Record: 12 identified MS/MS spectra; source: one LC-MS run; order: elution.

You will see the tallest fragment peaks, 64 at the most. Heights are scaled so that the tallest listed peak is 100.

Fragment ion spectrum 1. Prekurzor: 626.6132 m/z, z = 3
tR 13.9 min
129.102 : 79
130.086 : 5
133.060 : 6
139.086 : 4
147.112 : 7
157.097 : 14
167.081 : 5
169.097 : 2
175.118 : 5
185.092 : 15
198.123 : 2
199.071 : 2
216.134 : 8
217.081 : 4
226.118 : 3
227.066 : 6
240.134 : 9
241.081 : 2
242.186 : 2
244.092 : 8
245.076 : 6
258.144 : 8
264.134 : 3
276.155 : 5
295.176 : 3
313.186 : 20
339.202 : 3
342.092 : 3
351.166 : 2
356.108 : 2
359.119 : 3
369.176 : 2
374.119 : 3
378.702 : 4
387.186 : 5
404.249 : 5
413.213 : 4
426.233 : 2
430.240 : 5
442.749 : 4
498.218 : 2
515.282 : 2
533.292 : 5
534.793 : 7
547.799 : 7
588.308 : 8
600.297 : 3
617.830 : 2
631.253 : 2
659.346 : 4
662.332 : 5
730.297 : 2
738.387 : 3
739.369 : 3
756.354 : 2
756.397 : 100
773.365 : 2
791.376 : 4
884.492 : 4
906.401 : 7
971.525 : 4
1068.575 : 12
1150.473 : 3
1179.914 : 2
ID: LKDQDQDEDEEEKEK - firm
Chemical formula: C75H120N20O36
Monoisotopic mass: 1876.8174 Da
Mass error: +0.2 ppm
Intensity explained: 32%
Protein's organism: Homo sapiens
Order not shown by the fragments: L1-K2, D3-D5, D7-E8
Labelled peaks:
129.102	y(1)-H2O
130.086	y(1)-NH3
147.112	y(1)
242.186	b(2)
258.144	y(2)-H2O
276.155	y(2)
339.202	b(3)-H2O
387.186	y(6)-H2O++
404.249	y(3)
515.282	y(4)-H2O
533.292	y(4)
600.297	b(5)
631.253	y(10)-NH3++
662.332	y(5)
773.365	y(6)-H2O
791.376	y(6)
906.401	y(7)
1150.473	y(9)

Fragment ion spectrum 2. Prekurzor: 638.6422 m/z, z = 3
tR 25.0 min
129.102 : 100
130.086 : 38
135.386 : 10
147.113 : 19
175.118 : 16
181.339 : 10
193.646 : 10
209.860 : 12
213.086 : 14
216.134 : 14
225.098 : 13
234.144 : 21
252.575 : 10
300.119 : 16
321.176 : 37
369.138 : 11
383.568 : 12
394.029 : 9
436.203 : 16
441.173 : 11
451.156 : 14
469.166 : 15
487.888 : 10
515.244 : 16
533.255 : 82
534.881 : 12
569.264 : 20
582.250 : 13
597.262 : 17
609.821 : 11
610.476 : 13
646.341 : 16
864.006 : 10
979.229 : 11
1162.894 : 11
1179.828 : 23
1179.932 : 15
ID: KEDSHIGKDEEIPDSSK - good
Chemical formula: C79H128N22O33
Monoisotopic mass: 1912.9014 Da
Mass error: +1.8 ppm
Intensity explained: 60%
Protein's organism: Homo sapiens
Order not shown by the fragments: K1-H5, I6-E11
Labelled peaks:
129.102	y(1)-H2O
130.086	y(1)-NH3
147.113	y(1)
216.134	y(2)-H2O
234.144	y(2)
300.119	int PDS
321.176	y(3)
436.203	y(4)
469.166	int EDSH
515.244	y(5)-H2O
533.255	y(5)
569.264	a(5)
597.262	b(5)
646.341	y(6)

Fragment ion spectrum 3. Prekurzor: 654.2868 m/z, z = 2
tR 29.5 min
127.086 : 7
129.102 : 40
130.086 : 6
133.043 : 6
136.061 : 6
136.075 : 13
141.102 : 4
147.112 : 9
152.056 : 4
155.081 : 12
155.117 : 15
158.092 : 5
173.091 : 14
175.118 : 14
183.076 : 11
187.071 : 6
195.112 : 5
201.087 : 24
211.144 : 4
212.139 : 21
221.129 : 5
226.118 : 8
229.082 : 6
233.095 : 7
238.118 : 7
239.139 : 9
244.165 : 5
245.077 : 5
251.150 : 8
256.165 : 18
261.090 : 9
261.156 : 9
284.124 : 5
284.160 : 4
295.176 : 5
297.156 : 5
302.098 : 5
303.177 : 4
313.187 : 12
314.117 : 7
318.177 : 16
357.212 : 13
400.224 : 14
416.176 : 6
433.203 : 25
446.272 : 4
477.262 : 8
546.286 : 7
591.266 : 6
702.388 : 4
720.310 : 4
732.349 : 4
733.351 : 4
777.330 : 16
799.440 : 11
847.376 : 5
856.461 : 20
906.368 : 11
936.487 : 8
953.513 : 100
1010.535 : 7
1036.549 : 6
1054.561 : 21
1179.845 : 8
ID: GSGSLEGEAAGC(+57.02)GR - good
Chemical formula: C49H82N18O22S
Monoisotopic mass: 1306.5572 Da
Mass error: +1.4 ppm
Intensity explained: 9%
Protein's organism: Homo sapiens
Order not shown by the fragments: G1-L5, A9-G13
Labelled peaks:
133.043	imm. C(cam)
158.092	y(1)-NH3
175.118	y(1)
591.266	y(6)
720.310	y(7)
777.330	y(8)
906.368	y(9)
Likely co-fragmented peptide: EAMEDGEIDGNK, 2+, precursor 654.27. Ions: y(1) 147.112, b(2) 201.087, y(2) 261.156, y(3) 318.177, y(4) 433.203, y(5) 546.286, y(7) 732.349, y(8) 847.376

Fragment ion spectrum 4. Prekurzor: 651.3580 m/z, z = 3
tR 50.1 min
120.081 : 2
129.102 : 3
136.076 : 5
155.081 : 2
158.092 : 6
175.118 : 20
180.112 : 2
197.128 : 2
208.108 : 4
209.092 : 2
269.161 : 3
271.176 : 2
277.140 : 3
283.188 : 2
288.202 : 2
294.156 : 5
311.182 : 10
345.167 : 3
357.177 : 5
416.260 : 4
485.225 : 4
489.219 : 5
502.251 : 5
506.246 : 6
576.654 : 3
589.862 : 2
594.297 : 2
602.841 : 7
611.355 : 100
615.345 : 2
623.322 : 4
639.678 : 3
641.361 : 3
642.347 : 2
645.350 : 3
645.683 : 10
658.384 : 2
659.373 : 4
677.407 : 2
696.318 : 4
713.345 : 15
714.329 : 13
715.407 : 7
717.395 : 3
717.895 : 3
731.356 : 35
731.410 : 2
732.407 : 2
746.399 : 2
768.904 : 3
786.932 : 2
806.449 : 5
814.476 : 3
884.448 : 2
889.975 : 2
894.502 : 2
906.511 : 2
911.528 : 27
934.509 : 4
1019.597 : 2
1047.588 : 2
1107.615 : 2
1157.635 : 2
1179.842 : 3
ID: QPHRPDPGRPVGLEQLR - firm
Chemical formula: C84H138N30O24
Monoisotopic mass: 1951.0500 Da
Mass error: +1.1 ppm
Intensity explained: 78%
Protein's organism: Homo sapiens
Order not shown by the fragments: Q1-R4, P5-D6, P7-R9, L13-E14
Labelled peaks:
155.081	int PG
158.092	y(1)-NH3
175.118	y(1)
197.128	int PV
208.108	b(2)-H2O
209.092	b(2)-NH3
271.176	y(2)-NH3
288.202	y(2)
311.182	int PGR
345.167	b(3)-H2O
357.177	b(6)-H2O++
416.260	y(3)
502.251	b(4)-NH3
506.246	int HRPD
602.841	y(11)-NH3++
611.355	y(11)++
641.361	y(5)-NH3
645.350	p-H2O+++
645.683	p-NH3+++
658.384	y(5)
713.345	b(6)-H2O
714.329	b(6)-NH3
715.407	y(6)
717.395	y(13)++
717.895	y(13)++ 13C
731.356	b(6)
768.904	b(14)++
786.932	y(14)-NH3++
814.476	y(7)
894.502	y(8)-NH3
911.528	y(8)
1107.615	y(10)-NH3

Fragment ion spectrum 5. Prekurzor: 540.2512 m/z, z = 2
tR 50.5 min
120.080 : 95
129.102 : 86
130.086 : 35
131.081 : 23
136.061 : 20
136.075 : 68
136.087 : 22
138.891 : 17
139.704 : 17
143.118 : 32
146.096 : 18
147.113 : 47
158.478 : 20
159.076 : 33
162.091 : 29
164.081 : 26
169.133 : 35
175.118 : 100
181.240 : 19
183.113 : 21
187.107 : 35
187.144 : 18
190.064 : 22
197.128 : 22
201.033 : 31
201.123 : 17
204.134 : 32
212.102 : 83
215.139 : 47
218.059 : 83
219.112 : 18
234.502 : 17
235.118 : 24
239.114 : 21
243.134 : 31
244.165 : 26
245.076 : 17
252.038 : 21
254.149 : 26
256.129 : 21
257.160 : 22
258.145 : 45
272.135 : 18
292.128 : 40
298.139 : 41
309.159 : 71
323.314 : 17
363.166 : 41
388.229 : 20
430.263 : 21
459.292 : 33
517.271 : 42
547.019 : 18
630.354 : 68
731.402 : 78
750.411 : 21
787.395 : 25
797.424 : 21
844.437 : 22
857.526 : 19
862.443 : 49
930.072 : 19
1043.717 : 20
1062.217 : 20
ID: GC(+57.02)MTLEVNR - firm
Chemical formula: C42H74N14O15S2
Monoisotopic mass: 1078.4900 Da
Mass error: -1.9 ppm
Intensity explained: 23%
Protein's organism: Homo sapiens
Order not shown by the fragments: G1-C2, V7-N8
Labelled peaks:
175.118	y(1)
190.064	a(2)
218.059	b(2)
272.135	y(2)-NH3
388.229	y(3)
517.271	y(4)
630.354	y(5)
731.402	y(6)
844.437	y(7)-H2O
862.443	y(7)

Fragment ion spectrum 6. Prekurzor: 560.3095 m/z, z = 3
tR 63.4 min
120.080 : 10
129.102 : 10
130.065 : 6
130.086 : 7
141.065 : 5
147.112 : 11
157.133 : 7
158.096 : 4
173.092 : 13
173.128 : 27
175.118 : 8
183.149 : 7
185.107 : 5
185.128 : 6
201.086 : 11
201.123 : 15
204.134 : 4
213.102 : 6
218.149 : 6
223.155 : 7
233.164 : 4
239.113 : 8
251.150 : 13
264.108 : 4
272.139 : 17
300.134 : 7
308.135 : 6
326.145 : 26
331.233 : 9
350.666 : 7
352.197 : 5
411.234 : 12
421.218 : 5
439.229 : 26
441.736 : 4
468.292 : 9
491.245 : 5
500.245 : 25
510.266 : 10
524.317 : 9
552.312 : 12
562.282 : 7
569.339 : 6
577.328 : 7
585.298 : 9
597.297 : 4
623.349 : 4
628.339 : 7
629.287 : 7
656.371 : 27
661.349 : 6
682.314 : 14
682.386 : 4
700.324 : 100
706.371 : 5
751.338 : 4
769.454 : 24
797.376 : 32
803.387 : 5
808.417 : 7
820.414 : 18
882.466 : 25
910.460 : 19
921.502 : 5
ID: AELRDDPIISTHLAK - firm
Chemical formula: C73H123N21O24
Monoisotopic mass: 1677.9050 Da
Mass error: +1.0 ppm
Intensity explained: 67%
Protein's organism: Homo sapiens
Order not shown by the fragments: A1-E2, L3-D5
Labelled peaks:
129.102	y(1)-H2O
130.086	y(1)-NH3
147.112	y(1)
157.133	int LA-CO
173.092	a(2)
185.128	int LA
201.086	b(2)
201.123	y(2)-NH3
218.149	y(2)
223.155	int HL-CO
239.113	int TH
251.150	int HL
308.135	int STH-H2O
326.145	int STH
331.233	y(3)
350.666	b(6)++
352.197	int THL
439.229	int ISTH
468.292	y(4)
500.245	int LRDD
552.312	y(5)-NH3
569.339	y(5)
585.298	b(5)
656.371	y(6)
682.314	b(6)-H2O
700.324	b(6)
769.454	y(7)
797.376	b(7)
882.466	a(8)
910.460	b(8)

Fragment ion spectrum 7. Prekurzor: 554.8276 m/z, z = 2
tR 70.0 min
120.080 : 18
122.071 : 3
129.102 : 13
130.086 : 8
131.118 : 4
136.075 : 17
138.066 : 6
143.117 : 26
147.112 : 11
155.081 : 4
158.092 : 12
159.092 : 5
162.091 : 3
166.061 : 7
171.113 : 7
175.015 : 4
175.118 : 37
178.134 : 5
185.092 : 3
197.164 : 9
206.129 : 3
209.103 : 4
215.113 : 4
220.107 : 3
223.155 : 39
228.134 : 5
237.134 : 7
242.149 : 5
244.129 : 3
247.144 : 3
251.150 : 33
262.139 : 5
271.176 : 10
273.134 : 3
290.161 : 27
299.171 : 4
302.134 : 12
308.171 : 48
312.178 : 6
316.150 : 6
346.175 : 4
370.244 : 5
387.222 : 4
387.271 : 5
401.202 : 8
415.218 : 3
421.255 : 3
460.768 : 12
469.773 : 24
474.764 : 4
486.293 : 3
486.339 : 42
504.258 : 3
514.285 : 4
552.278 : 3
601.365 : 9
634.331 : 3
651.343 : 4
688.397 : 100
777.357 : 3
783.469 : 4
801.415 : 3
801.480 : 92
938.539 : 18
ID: AVHLSDVVLR - firm
Chemical formula: C49H85N15O14
Monoisotopic mass: 1107.6400 Da
Mass error: +0.5 ppm
Intensity explained: 74%
Protein's organism: Homo sapiens
Order not shown by the fragments: A1-V2, V8-L9
Labelled peaks:
143.117	a(2)
158.092	y(1)-NH3
171.113	b(2)
175.118	y(1)
223.155	int HL-CO
237.134	int VH
251.150	int HL
271.176	y(2)-NH3
290.161	b(3)-H2O
302.134	int SDV
308.171	b(3)
316.150	int LSD
370.244	y(3)-NH3
387.271	y(3)
401.202	int SDVV
415.218	int LSDV
421.255	b(4)
460.768	y(8)-H2O++
469.773	y(8)++
486.339	y(4)
601.365	y(5)
688.397	y(6)
783.469	y(7)-H2O
801.480	y(7)
938.539	y(8)

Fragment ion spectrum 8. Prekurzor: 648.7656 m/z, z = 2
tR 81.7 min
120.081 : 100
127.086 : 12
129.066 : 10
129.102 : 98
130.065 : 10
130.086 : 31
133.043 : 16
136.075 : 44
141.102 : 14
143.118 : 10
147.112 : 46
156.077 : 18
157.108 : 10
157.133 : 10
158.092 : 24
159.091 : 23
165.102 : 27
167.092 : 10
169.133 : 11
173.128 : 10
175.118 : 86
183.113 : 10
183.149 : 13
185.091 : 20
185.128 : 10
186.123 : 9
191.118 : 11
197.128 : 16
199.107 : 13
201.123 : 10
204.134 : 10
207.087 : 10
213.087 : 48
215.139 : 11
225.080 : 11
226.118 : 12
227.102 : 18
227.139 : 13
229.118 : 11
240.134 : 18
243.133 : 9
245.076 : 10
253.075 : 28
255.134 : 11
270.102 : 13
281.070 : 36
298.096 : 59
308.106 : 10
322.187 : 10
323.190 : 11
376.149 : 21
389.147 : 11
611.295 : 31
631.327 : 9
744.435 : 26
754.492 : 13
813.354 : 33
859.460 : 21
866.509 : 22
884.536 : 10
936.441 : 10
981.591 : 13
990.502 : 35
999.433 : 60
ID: C(+57.02)HWSDMFTGR - good
Chemical formula: C55H77N17O16S2
Monoisotopic mass: 1295.5176 Da
Mass error: -0.7 ppm
Intensity explained: 33%
Protein's organism: Homo sapiens
Order not shown by the fragments: C1-H2, S4-D5, M6-G9
Labelled peaks:
120.081	imm. F
133.043	a(1)
157.108	y(1)-H2O
158.092	y(1)-NH3
159.091	imm. W
175.118	y(1)
270.102	a(2)
298.096	b(2)
389.147	int WSD
611.295	y(5)
813.354	y(7)
999.433	y(8)

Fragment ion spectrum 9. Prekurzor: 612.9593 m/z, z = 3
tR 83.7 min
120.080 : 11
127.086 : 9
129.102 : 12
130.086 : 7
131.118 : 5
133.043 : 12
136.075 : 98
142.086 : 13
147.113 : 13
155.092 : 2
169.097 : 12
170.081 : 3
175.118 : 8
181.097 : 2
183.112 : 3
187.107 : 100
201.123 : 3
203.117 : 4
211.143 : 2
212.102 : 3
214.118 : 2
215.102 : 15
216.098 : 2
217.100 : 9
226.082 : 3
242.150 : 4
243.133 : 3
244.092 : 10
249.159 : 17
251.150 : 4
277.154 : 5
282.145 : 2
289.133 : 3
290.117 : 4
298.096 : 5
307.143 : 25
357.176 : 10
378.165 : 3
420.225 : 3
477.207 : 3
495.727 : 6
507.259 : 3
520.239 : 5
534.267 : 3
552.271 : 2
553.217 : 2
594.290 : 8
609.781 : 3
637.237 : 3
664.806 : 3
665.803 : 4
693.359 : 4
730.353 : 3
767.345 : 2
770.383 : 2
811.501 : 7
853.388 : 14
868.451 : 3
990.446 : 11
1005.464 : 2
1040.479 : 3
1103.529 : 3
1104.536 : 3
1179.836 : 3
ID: DVYLQDIHC(+57.02)VSSLC(+57.02)K - firm
Chemical formula: C78H125N21O26S2
Monoisotopic mass: 1835.8546 Da
Mass error: +0.8 ppm
Intensity explained: 77%
Protein's organism: Homo sapiens
Order not shown by the fragments: D1-V2, L4-Q5
Labelled peaks:
129.102	y(1)-H2O
130.086	y(1)-NH3
133.043	imm. C(cam)
136.075	imm. Y
147.113	y(1)
183.112	int SL-H2O
187.107	a(2)
201.123	int SL
215.102	b(2)
216.098	int QD-CO
242.150	int LQ
244.092	int QD
249.159	int YL-CO
251.150	int IH
277.154	int YL
289.133	y(5)-NH3++
290.117	y(2)-NH3
298.096	int HC(+57.02)
307.143	y(2)
357.176	int LQD
378.165	b(3)
420.225	y(3)
495.727	y(8)++
507.259	y(4)
520.239	int YLQD
552.271	y(9)++
594.290	y(5)
609.781	y(10)++
664.806	y(11)-H2O++
665.803	b(11)++
693.359	y(6)
730.353	y(12)++
853.388	y(7)
990.446	y(8)
1103.529	y(9)
1104.536	y(9) 13C

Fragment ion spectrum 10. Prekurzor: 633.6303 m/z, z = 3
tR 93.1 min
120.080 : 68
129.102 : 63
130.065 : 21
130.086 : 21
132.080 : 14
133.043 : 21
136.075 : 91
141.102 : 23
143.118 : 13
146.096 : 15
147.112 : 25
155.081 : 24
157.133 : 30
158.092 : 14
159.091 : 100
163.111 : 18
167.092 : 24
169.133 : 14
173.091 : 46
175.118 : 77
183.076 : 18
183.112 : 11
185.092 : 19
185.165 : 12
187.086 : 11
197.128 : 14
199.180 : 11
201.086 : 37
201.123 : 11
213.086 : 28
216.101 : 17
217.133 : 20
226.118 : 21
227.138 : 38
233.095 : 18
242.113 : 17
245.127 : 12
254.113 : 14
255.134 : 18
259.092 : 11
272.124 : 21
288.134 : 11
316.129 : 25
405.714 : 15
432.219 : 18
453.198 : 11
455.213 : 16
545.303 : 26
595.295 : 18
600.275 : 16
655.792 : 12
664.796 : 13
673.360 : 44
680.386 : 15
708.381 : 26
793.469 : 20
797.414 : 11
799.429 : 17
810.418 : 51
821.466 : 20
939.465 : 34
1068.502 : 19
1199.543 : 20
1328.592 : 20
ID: EAALWEMEEHQLQER - firm
Chemical formula: C81H123N23O28S
Monoisotopic mass: 1897.8629 Da
Mass error: +3.3 ppm
Intensity explained: 39%
Protein's organism: Homo sapiens
Order not shown by the fragments: E1-A2, L4-W5, Q13-E14
Labelled peaks:
158.092	y(1)-NH3
159.091	imm. W
173.091	a(2)
175.118	y(1)
183.076	b(2)-H2O
201.086	b(2)
254.113	b(3)-H2O
272.124	b(3)
405.714	y(6)++
432.219	y(3)
545.303	y(4)
600.275	y(9)++
655.792	y(10)-H2O++
664.796	y(10)++
673.360	y(5)
810.418	y(6)
939.465	y(7)
1068.502	y(8)
1199.543	y(9)
1328.592	y(10)

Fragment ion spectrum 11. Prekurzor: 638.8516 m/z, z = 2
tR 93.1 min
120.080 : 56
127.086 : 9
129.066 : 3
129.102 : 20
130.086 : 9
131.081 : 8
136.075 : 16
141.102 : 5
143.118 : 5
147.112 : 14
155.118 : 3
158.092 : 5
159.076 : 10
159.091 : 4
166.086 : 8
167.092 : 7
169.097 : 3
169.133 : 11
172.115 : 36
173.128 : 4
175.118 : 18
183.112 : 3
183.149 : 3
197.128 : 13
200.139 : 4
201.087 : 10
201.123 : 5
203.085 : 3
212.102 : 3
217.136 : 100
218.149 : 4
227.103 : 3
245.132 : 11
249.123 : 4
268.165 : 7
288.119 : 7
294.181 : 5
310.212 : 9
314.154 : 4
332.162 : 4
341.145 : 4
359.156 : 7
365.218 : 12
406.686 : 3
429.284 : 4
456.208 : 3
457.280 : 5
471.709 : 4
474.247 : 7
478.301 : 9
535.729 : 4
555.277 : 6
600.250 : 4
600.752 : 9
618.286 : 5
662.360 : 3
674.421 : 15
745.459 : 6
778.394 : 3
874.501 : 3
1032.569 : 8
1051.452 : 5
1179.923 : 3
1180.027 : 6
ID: MISAEAPVLFAK - firm
Chemical formula: C59H97N13O16S
Monoisotopic mass: 1275.6897 Da
Mass error: -0.8 ppm
Intensity explained: 63%
Protein's organism: Homo sapiens
Order not shown by the fragments: M1-I2, P7-V8
Labelled peaks:
120.080	imm. F
129.102	y(1)-H2O
130.086	y(1)-NH3
131.081	int SA-CO
141.102	int AP-CO
147.112	y(1)
159.076	int SA
169.097	int AP
169.133	int PV-CO
197.128	int PV
200.139	y(2)-H2O
201.087	int AE
201.123	y(2)-NH3
217.136	a(2)
218.149	y(2)
245.132	b(2)
268.165	int APV
288.119	int SAE
310.212	int PVL
314.154	b(3)-H2O
332.162	b(3)
359.156	int SAEA
365.218	y(3)
457.280	int PVLF
478.301	y(4)
674.421	y(6)
745.459	y(7)
874.501	y(8)
1032.569	y(10)

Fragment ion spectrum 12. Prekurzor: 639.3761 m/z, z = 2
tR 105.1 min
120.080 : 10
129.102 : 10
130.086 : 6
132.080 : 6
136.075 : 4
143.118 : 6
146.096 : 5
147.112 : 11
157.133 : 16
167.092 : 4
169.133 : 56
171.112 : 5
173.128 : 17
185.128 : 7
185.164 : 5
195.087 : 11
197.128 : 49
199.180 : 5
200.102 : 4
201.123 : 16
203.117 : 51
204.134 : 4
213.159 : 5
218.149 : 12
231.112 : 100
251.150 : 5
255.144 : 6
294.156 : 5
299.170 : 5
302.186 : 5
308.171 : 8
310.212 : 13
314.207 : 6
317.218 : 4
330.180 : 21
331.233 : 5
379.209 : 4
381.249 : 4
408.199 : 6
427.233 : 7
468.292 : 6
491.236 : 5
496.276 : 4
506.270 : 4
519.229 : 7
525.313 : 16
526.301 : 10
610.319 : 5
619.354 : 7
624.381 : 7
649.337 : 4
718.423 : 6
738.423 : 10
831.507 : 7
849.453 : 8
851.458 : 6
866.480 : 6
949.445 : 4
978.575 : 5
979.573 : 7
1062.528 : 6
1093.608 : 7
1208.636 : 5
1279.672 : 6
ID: SILITGATGFLGK - good
Chemical formula: C59H100N14O17
Monoisotopic mass: 1276.7391 Da
Mass error: -1.1 ppm
Intensity explained: 13%
Protein's organism: Homo sapiens
Order not shown by the fragments: S1-I2, T5-F10
Labelled peaks:
120.080	imm. F
129.102	y(1)-H2O
130.086	y(1)-NH3
147.112	y(1)
173.128	a(2)
201.123	b(2)
204.134	y(2)
314.207	b(3)
317.218	y(3)
851.458	y(9)
Likely co-fragmented peptide: VAQFLVIYAPR, 2+, precursor 638.87. Ions: b(2) 171.112, b(3) 299.170, y(4) 506.270, y(5) 619.354, y(6) 718.423, y(7) 831.507, y(8) 978.575

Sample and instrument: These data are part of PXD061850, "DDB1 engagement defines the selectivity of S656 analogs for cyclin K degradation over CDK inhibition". The sample material stems from Homo sapiens. The study characterises S656, a molecular glue degrader that drives CRL4-dependent degradation of cyclin K, found in a phenotypic screen of primary acute myeloid leukemia specimens. Whole-proteome mass spectrometry compared OCI-AML5 cells treated for 5 hours with 8 µM S656 or DMSO vehicle in biological triplicate. Sample details: strain: OCI-AML5; material: cells. The protease here was trypsin. MS/MS on Q Exactive HF, fragmentation by HCD.